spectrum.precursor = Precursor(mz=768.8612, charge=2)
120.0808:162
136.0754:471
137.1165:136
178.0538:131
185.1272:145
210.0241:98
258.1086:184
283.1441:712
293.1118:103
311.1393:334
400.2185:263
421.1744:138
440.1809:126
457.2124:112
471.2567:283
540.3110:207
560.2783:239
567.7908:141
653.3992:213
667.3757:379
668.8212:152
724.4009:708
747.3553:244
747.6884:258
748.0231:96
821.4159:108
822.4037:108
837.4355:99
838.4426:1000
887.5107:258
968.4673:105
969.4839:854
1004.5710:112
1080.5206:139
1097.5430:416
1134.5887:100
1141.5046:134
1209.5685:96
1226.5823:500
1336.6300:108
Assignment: FYEQMNGPVAGASR[+10.0083]
Confidence: high
PTMs: a heavy SILAC label on R14; Monoisotopic mass: 1535.7066 Da; Precursor error: +0.8 ppm; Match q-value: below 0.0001; Observed mass: 1535.708 Da
Peak assignments: {"imm. F": 120.08, "imm. Y": 136.08, "y1": 185.13, "internal EQ": 258.11, "a2": 283.14, "internal YE": 293.11, "b2": 311.14, "y4": 400.22, "internal YEQ": 421.17, "b3": 440.18, "y5": 471.26, "y7": 667.38, "y8": 724.40, "y9-NH3": 821.42, "y9": 838.44, "y10": 969.48, "y11-NH3": 1080.52, "y11": 1097.54, "y12-NH3": 1209.57, "y12": 1226.58}

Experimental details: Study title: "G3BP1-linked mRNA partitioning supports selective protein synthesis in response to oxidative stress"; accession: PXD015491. Derived from Homo sapiens. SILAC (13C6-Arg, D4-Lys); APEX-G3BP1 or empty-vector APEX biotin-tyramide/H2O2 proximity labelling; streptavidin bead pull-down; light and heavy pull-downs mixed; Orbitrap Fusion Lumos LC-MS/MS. Recorded for this sample: strain: PC-3; material: cells; extract: streptavidin pull-down of APEX-biotinylated proteins; silac mix: light empty-vector APEX control and heavy APEX-G3BP1. Proteolysis: trypsin. Note that the data were acquired on Orbitrap Fusion Lumos with HCD fragmentation.